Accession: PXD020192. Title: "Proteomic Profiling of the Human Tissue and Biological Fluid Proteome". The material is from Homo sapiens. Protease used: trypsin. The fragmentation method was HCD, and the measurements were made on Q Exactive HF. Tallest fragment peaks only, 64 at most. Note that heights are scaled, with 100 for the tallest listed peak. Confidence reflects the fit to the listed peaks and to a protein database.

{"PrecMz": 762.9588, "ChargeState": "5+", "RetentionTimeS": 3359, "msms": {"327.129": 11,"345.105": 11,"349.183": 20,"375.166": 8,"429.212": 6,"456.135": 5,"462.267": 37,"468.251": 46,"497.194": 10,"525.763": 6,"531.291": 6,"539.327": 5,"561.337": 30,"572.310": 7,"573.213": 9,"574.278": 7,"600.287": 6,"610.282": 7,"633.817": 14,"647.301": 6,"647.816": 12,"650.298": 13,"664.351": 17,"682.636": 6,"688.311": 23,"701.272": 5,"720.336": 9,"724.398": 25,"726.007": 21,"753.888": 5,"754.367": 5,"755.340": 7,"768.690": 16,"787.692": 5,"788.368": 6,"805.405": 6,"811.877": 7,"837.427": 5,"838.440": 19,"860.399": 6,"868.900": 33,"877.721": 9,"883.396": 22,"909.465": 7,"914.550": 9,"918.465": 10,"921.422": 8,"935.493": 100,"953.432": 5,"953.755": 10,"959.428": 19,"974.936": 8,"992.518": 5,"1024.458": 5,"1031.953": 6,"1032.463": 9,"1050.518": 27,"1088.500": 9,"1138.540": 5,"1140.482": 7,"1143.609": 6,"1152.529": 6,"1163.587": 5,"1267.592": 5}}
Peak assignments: {"internal-NPD": 327.129, "internal-GGDD": 345.105, "y3": 349.183, "internal-PNY": 375.166, "y4": 462.267, "y8^2+": 468.251, "y9^2+": 525.763, "y5": 561.337, "b5": 600.287, "b11^2+": 647.301, "b17^3+": 650.298, "b18^3+": 688.311, "y6": 724.398, "b19^3+": 726.007, "b13^2+": 755.340, "b20^3+": 768.690, "b21^3+": 787.692, "b14^2+": 811.877, "y7": 838.440, "b15-NH3^2+": 860.399, "b15^2+": 868.900, "b24^3+": 883.396, "y8-NH3": 918.465, "y8": 935.493, "b26^3+": 959.428, "b17^2+": 974.936, "b18^2+": 1031.953, "b18^2+ isotope": 1032.463, "y9": 1050.518, "b19^2+": 1088.500, "b20^2+": 1152.529}
Leading candidate: (cam)-HGGYKPSDEHKTDLNPDNLQGGDDLDPNYVLSSR (prob. 0.30); or H(cam)GGYKPSDEHKTDLNPDNLQGGDDLDPNYVLSSR (prob. 0.25); or HGGYK(cam)PSDEHKTDLNPDNLQGGDDLDPNYVLSSR (prob. 0.10)
The site of the modification is ambiguous.
Neutral mass: 3809.758 Da